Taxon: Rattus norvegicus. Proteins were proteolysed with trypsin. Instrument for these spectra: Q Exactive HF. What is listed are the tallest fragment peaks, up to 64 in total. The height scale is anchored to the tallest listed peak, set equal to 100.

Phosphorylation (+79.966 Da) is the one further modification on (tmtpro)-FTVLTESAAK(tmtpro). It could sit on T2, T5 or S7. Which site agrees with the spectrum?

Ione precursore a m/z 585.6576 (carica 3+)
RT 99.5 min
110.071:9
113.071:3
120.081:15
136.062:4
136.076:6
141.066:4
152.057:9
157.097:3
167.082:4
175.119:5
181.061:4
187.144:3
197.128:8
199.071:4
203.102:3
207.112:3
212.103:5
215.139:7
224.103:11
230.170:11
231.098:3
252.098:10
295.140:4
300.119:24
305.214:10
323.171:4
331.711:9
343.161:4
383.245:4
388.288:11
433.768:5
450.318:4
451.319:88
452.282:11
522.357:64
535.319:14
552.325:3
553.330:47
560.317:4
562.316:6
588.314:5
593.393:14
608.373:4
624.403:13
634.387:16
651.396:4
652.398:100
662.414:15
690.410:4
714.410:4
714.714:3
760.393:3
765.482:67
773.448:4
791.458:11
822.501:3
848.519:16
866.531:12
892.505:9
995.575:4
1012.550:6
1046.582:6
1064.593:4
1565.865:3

Supporting ion data: y4+ at 760.393, b5+ at 866.531 and b6+ at 995.575. Fit: S7, not T5. ion(s): b3+ at 652.398, b4+ at 765.482 and b5+ at 866.531 | fits: S7 | does not fit: T2. The peptide is (tmtpro)-FTVLTES(ph)AAK(tmtpro), with the modification on S7.

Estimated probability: 0.99
Fragment matches: immonium F = 120.08 | internal-LT-CO = 187.14 | internal-LT-H2O = 197.13 | internal-TE-CO = 203.10 | internal-LT = 215.14 | internal-TE = 231.10 | whole tag = 305.21 | y4-H3PO4++ = 331.71 | y1+ = 451.32 | b1+ = 452.28 | y2+ = 522.36 | b2-H2O+ = 535.32 | b2+ = 553.33 | y3+ = 593.39 | a3+ = 624.40 | b3-H2O+ = 634.39 | b3+ = 652.40 | y4-H3PO4+ = 662.41 | y4+ = 760.39 | b4+ = 765.48 | y5-H3PO4+ = 791.46 | b5-H2O+ = 848.52 | b5+ = 866.53 | y6-H3PO4+ = 892.51 | b6+ = 995.58 | b7-H3PO4+ = 1064.59